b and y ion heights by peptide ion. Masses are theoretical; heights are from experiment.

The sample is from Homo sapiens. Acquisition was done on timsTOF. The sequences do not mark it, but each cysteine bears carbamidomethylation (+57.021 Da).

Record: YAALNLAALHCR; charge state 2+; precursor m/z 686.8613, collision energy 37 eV
235.108 356 b2
306.145 266 b3
335.150 368 y2
419.229 213 b4
472.209 402 y3
533.272 495 b5
585.293 501 y4
646.356 285 b6
656.330 467 y5
717.393 297 b7
727.367 402 y6
788.430 136 b8
840.451 179 y7
954.494 999 y8
1038.573 167 b10
1067.578 216 y9
1138.615 244 y10
1209.652 216 y11

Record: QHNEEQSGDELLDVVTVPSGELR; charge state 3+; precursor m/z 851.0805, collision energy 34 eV
474.267 534 y4
509.210 347 b4
577.721 784 b10++
634.263 506 b11++
638.253 224 b5
658.352 999 y6
690.805 534 b12++
748.318 497 b13++
757.420 301 y7
766.311 420 b6
797.853 488 b14++
847.387 429 b15++
849.949 561 y16++
858.468 953 y8
897.911 575 b16++
947.445 333 b17++
957.536 470 y9
995.971 287 b18++
1039.487 137 b19++
1056.605 187 y10
1154.434 182 b10
1267.519 228 b11

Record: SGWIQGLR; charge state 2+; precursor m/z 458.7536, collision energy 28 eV
288.203 96 y2
331.140 124 b3
345.224 200 y3
444.224 75 b4
473.283 536 y4
586.367 999 y5
629.304 116 b6
772.446 157 y6
829.468 71 y7

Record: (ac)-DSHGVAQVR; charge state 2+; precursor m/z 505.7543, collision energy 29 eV
274.187 210 y2
382.136 243 b3
402.246 88 y3
439.157 264 b4
473.283 282 y4
538.226 143 b5
572.352 273 y5
609.263 116 b6
629.373 999 y6
737.321 134 b7
766.432 798 y7
836.390 146 b8
853.464 88 y8

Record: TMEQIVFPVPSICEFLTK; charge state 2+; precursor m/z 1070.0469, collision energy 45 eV
233.095 427 b2
248.160 346 y2
361.245 546 y3
362.138 414 b3
490.197 999 b4
508.313 213 y4
603.281 290 b5
702.349 751 b6
797.386 222 y6
849.417 632 b7
1045.539 577 b9
1094.555 265 y9
1290.676 470 y11
1437.745 256 y12
1536.813 149 y13

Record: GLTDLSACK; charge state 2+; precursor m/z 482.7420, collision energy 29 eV
272.160 589 b3
307.143 725 y2
378.181 342 y3
387.187 415 b4
465.213 999 y4
500.271 247 b5
578.297 315 y5
693.324 599 y6
794.371 152 y7

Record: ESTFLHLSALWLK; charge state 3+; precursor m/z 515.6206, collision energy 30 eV
484.290 999 y8++
540.832 706 y9++
614.366 640 y10++
630.397 263 y5
664.890 688 y11++
708.406 473 y12++
717.429 245 y6
830.513 377 y7
967.572 335 y8

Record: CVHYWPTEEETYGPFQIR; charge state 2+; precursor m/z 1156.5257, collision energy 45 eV
260.106 916 b2
560.229 652 b4
717.404 999 y6
746.308 833 b5
880.468 763 y7
1202.494 486 b9
1566.743 721 y13

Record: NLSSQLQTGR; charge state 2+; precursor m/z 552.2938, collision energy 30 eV
228.134 526 b2
232.140 226 y2
315.166 303 b3
333.188 298 y3
461.247 221 y4
530.257 273 b5
574.331 659 y5
643.341 280 b6
702.389 455 y6
771.400 172 b7
789.421 571 y7
872.447 263 b8
876.453 999 y8
989.537 113 y9

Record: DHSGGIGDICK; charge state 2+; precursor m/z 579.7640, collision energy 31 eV
253.093 394 b2
307.143 483 y2
340.125 680 b3
397.147 197 b4
420.228 336 y3
454.168 178 b5
567.252 195 b6
592.276 425 y5
624.274 249 b7
705.360 126 y6
739.301 583 b8
762.381 306 y7
819.403 410 y8
852.385 397 b9
906.435 999 y9
1012.415 163 b10

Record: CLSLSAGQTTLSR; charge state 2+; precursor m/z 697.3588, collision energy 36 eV
262.151 271 y2
274.122 373 b2
361.154 851 b3
375.235 608 y3
476.283 152 y4
561.270 271 b5
577.330 467 y5
632.307 138 b6
689.329 355 b7
705.389 141 y6
762.410 854 y7
833.448 999 y8
918.435 217 b9
920.480 652 y9
1019.483 271 b10
1033.564 626 y10
1120.596 315 y11
1132.567 181 b11

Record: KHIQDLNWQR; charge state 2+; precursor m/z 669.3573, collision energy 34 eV
266.161 663 b2
379.245 587 b3
489.257 999 y3
622.331 869 b5
716.384 717 y5
831.411 541 y6
849.458 366 b7
959.469 480 y7
1035.537 442 b8
1072.553 282 y8